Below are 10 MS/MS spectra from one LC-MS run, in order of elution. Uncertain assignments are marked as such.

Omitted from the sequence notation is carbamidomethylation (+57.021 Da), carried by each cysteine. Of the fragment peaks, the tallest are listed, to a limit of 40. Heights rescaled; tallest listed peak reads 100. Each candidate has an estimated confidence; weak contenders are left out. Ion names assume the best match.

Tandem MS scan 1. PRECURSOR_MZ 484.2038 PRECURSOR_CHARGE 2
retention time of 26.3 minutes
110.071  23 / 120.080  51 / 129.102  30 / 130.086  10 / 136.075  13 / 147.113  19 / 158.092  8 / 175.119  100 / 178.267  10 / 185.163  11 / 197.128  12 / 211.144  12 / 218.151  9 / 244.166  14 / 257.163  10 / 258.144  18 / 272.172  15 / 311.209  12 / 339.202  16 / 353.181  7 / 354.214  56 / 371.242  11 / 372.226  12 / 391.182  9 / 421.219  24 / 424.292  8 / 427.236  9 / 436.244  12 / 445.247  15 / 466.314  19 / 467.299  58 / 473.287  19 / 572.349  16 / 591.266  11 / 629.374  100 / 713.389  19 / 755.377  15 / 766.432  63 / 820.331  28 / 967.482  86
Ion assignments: nothing assigned
Candidate: not identified

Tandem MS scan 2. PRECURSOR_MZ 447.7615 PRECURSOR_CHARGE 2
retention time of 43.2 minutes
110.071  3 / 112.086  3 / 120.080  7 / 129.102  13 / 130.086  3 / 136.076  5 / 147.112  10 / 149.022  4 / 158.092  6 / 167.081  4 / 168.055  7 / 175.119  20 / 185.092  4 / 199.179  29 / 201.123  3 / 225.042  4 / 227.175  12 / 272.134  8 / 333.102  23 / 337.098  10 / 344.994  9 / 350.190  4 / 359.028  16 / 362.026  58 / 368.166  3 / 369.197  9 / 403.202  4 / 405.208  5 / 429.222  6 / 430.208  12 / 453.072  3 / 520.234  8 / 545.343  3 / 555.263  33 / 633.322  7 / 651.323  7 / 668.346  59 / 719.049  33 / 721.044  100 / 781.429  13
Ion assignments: y6 at 668.346; y5 at 555.263; a2 at 199.179; y1 at 175.119; y7 at 781.429; b2 at 227.175; y3 at 369.197; y6-NH3 at 651.323; y1-NH3 at 158.092; immonium H at 110.071; immonium R-NH3 at 112.086
Candidate: ILLGEGHR
Chance of being right: 0.90
Elemental formula: C39H67N13O11
Source protein: SHSP domain-containing protein (g.19458, A0A1B6FGQ6)
Position in protein: 70-77

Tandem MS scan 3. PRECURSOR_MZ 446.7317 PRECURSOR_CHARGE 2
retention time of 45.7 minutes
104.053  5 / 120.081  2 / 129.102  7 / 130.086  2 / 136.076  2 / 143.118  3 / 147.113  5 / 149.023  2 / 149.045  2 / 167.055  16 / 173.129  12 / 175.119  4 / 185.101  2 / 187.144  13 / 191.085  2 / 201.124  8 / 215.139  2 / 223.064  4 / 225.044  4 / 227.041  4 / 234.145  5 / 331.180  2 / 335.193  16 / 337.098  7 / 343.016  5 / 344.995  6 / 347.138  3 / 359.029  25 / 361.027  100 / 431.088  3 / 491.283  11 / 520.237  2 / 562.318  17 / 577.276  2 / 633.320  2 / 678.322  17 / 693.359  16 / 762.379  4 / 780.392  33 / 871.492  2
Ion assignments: y5 at 678.322; a2 at 187.144; y1 at 175.119; y4 at 577.276; b2 at 215.139
Candidate: TLTECLR
Chance of being right: 0.30
Further peaks fit a co-eluting peptide: ISMAGVTSK [z=2] - y1 at 147.113; b2 at 201.124; y2 at 234.145; y3 at 335.193; y5 at 491.283; y6 at 562.318; y7 at 693.359; y8 at 780.392

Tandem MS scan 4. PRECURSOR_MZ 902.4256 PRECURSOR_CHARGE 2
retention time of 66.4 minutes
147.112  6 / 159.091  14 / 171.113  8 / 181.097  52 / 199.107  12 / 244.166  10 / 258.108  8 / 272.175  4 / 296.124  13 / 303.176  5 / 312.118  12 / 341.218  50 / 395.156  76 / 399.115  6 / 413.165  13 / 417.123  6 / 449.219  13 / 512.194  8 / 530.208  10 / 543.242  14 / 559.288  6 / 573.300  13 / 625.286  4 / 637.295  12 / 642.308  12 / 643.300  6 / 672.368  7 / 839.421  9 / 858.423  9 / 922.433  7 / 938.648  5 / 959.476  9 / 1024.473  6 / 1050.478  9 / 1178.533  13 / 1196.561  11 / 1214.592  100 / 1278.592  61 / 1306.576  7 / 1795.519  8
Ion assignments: nothing assigned
Candidate: no confident match

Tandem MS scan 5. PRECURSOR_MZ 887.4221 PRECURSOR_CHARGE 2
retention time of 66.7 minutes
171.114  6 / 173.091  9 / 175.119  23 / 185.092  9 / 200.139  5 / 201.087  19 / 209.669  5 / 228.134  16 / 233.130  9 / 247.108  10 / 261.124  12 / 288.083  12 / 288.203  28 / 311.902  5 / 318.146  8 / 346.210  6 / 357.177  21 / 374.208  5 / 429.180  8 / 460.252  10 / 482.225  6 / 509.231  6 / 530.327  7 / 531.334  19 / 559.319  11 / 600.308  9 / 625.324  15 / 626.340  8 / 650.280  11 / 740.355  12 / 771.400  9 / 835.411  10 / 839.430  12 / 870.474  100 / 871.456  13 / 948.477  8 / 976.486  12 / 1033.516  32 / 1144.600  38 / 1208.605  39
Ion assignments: y10 at 1208.605; y10-CH4SO at 1144.600; b2 at 201.087; y5 at 559.319; y7 at 835.411; y4 at 460.252; y7-CH4SO at 771.400; a2 at 173.091; y8 at 948.477; y3 at 346.210
Candidate: EAYTTPYIM(ox)EVNAQK
Chance of being right: 0.95
Elemental formula: C78H120N18O27S
Source protein: Cilia-and flagella-associated protein 96 (g.48481, A0A1B6FZX7)
Position in protein: 75-89

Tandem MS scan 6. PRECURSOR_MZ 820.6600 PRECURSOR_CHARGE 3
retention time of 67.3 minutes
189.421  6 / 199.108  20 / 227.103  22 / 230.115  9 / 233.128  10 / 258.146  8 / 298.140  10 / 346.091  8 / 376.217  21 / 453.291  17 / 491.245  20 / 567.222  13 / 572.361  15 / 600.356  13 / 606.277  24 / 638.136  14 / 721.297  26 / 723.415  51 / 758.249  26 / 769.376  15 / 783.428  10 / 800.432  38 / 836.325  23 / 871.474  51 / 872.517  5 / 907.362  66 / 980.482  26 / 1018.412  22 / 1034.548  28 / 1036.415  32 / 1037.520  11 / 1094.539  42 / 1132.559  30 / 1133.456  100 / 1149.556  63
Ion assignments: nothing assigned
Candidate: unidentified

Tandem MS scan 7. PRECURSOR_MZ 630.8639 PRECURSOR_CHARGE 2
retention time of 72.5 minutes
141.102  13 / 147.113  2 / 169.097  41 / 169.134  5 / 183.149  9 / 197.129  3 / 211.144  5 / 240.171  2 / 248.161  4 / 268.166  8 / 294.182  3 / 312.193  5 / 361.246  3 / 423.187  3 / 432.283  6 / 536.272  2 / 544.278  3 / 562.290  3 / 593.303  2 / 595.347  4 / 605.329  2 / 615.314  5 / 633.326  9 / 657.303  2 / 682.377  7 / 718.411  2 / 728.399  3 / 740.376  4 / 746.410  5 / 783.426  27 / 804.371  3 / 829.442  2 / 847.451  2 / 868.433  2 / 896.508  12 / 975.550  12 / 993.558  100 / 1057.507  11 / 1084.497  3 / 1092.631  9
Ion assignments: nothing assigned
Candidate: unknown

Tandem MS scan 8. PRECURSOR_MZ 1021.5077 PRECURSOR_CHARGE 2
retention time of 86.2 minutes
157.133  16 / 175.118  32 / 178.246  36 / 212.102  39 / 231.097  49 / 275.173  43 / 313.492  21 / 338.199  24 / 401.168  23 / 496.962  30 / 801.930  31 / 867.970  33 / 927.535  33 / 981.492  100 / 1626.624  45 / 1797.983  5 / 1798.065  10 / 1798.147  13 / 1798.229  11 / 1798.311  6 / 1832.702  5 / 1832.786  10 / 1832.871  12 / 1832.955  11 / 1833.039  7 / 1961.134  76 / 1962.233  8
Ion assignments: nothing assigned
Candidate: no peptide assigned

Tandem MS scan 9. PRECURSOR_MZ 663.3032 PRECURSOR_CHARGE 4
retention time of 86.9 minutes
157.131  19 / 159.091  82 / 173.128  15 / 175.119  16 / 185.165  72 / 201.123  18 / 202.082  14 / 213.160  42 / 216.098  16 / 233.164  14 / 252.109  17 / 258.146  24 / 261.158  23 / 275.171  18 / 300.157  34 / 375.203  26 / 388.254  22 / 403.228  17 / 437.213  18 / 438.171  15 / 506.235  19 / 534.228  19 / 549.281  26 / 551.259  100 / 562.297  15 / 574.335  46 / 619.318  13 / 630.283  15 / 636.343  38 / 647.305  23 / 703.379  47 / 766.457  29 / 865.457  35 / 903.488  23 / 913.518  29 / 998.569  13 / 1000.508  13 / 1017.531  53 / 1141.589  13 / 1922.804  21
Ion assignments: nothing assigned
Candidate: no confident match
Several fragments fit a peptide of similar m/z: IVISSNNNMNSIEWLQK [z=3] - b2 at 213.160; y2 at 275.171; y3 at 388.254; y4 at 574.335; y5 at 703.379; y7 at 903.488; y8 at 1017.531

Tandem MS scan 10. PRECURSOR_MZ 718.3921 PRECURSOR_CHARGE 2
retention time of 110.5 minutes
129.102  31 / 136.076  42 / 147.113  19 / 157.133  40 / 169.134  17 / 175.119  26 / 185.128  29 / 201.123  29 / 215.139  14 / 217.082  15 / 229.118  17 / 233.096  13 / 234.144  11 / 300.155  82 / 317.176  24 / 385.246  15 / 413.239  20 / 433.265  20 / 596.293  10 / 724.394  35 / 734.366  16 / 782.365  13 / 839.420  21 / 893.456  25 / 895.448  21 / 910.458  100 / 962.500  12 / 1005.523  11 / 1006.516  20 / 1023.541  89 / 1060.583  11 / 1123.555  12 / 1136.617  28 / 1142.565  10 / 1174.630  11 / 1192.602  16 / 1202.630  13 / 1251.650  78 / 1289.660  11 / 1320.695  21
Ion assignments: nothing assigned
Candidate: no reliable match

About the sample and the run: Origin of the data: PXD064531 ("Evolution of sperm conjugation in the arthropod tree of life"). Spermatostyles microdissected from seminal vesicles, sperm removed, solubilised in Laemmli buffer, separated by SDS-PAGE into 4 slices, in-gel trypsin digestion; nanoLC C18 90 min gradient on Orbitrap Fusion Lumos, data-dependent top-20 CID MS/MS. Sample conditions: organism: Cuerna striata; material: spermatostyles (pooled from several males); extract: SDS-PAGE gel slice, in-gel tryptic digest; fraction: gel slice 3. Digestion of the proteins employed trypsin. MS instrument: Orbitrap Fusion Lumos.